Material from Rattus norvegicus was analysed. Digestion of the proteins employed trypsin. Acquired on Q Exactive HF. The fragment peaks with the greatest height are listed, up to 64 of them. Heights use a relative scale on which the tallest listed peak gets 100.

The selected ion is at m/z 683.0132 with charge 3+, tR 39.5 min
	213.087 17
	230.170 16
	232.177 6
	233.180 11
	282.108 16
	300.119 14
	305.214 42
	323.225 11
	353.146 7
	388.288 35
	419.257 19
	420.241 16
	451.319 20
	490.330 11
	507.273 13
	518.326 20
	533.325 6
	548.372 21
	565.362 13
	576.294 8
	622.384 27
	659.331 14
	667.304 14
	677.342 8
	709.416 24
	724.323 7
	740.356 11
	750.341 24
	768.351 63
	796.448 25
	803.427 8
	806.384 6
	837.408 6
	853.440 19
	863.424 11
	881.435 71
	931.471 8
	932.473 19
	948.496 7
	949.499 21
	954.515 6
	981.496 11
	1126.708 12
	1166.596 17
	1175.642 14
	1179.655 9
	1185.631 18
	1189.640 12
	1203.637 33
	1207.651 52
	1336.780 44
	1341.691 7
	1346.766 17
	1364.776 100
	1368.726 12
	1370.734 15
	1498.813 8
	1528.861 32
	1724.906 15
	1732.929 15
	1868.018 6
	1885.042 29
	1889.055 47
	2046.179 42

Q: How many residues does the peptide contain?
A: Peptide length = 14 residues.

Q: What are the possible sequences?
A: [TMTpro]-SDC[Carbamidomethyl]TLPDSASSGNK[TMTpro]
Confidence: firm

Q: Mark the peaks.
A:
mz,ion
282.11,int. PDS-H2O
300.12,int. PDS
305.21,whole tag
451.32,y1
507.27,b2
565.36,y2
622.38,y3
667.30,b3
677.34,parent-NH3+++
709.42,y4
740.36,a4
750.34,b4-H2O
768.35,b4
796.45,y5
853.44,a5
863.42,b5-H2O
881.44,b5
954.52,y7
1166.60,y9

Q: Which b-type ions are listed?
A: b2, b3, b4 and b5.